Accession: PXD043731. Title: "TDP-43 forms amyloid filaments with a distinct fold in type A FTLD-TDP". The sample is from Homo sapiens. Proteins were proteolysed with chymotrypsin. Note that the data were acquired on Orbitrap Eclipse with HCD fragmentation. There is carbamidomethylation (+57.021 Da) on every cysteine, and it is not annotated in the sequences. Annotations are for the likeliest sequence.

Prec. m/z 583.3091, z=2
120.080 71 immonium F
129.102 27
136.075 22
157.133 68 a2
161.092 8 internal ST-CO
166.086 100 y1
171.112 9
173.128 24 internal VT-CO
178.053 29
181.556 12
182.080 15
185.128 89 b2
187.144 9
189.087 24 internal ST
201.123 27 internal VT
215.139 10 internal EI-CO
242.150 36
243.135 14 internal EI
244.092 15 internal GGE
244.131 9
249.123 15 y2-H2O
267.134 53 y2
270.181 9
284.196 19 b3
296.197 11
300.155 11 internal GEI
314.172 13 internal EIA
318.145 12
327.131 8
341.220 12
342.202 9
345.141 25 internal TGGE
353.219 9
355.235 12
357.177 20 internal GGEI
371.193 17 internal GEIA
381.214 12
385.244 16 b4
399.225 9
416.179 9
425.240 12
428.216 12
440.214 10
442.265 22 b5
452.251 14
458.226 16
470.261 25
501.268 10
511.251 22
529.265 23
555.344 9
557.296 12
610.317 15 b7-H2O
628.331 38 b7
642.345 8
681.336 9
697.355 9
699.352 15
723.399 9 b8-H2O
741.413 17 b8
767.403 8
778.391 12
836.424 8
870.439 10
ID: ALVTGGEIASTF 99%
Mass error: +0.9 ppm | Explained intensity: 58% | Bonds covered: 8 of 11 | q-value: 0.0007 | Observed mass: 1164.604 Da